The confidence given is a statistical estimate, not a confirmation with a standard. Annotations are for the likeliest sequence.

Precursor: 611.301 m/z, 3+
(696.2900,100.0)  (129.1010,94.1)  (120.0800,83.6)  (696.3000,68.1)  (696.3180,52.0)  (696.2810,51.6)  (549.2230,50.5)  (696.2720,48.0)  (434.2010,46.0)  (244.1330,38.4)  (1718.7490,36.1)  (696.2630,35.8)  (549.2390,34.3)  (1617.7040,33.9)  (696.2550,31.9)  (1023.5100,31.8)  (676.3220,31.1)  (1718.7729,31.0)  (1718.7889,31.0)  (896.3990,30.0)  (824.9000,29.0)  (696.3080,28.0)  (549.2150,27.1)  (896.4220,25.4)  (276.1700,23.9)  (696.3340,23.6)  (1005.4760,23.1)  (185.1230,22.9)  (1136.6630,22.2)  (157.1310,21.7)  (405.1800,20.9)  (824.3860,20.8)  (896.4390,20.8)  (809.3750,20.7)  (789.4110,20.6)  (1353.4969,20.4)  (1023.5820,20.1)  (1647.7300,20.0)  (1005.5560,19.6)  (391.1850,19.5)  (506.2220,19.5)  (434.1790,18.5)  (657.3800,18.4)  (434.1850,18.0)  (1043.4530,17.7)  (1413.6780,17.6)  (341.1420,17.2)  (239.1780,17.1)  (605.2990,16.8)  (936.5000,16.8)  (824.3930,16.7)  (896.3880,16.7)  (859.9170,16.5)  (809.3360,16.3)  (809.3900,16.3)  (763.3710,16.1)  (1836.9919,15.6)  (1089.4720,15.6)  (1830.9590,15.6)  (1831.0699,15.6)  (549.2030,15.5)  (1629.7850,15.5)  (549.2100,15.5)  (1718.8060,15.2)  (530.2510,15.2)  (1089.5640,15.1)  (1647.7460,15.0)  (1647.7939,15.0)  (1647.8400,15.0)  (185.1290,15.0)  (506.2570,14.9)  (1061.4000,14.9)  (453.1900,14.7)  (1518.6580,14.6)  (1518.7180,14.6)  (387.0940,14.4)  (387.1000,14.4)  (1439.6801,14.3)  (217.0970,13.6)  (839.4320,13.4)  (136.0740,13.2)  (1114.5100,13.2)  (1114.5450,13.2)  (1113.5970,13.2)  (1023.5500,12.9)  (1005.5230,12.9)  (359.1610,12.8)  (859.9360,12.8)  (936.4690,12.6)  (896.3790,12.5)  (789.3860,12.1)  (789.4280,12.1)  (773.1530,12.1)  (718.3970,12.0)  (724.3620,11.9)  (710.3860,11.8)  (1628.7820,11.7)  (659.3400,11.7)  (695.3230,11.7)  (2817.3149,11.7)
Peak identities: y4 (434.1850), y5 (549.2150), y6 (696.2810), y7 (809.3750), y7 2+ (405.1800), y8 (896.3990), y9 (1043.4530), y10 (1114.5100), y13 (1518.7180), y14 (1647.7460), y14 2+ (824.3860), y15 (1718.7889), y15 2+ (859.9170), b2 (185.1290), b6 (718.3970), b7 (789.4110), b8 (936.4690), b9 (1023.5100), y10-NH3 2+ (549.2390), y14-H2O (1629.7850), b9-H2O (1005.5230), a2 (157.1310), p-H2O 3+ (605.2990), internal DKD (359.1610), internal FDKD (506.2220), Imm-F (120.0800), y14 2+ isotope (824.9000)
Suggested sequence: IAEFKEAFSLFDKDGD
Assignment confidence: near certain, 99%
Modified residues: none
Molecular formula: C84H122N18O28
Theoretical neutral mass: 1830.8676 Da
Intensity explained: 28%
Bonds covered: 10 of 15
Observed mass: 1830.881 Da
Stretches of unproven order: F4-E6, K13-D16

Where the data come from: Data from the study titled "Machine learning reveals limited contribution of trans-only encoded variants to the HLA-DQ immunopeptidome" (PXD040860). The sample originates from Homo sapiens. The sample: run type: fraction series; strain: IHW09075; material: HLA-homozygous B lymphoblastoid cells; medium: RPMI with 15% fetal bovine serum and sodium pyruvate; extract: HLA-DQ-bound peptides (SPVL3 antibody affinity eluate); fraction: RP-HPLC fraction 24. These are peptides measured without any protease digest. The mass spectrometer was TripleTOF 5600.